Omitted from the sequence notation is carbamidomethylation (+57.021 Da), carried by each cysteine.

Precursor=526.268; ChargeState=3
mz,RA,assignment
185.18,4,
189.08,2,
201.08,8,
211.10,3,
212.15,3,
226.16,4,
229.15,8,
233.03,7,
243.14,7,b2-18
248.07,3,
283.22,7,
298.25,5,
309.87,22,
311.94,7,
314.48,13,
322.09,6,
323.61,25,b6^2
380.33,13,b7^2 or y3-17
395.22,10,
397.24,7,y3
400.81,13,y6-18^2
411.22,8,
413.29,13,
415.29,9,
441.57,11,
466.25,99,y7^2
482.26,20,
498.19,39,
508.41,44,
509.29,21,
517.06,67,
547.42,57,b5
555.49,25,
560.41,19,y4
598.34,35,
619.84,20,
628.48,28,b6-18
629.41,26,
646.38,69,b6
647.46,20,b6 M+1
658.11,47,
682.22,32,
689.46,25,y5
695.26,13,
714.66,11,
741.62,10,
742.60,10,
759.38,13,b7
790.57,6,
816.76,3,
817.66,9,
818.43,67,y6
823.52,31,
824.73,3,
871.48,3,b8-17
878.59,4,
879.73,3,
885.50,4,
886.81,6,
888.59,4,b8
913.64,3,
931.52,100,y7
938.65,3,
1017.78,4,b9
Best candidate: LFANTVIEEYSYK (prob. 99%)
Mods: none; Formula: C74H109N15O23; Monoisotopic mass: 1575.7821 Da; Bonds covered: 6 of 12; Neutral mass: 1575.782 Da; Residues whose order the peaks leave open: L1-T5, S11-K13

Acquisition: Organism: Staphylococcus aureus subsp. aureus str. Newman. Sample details: strain: Newman; material: cells; medium: chemically defined medium without methionine; treatment: methionine addition after methionine deprivation; dose: 10 mM methionine. Digestion: trypsin. Fragment masses are of low resolution, good to about 0.5 m/z.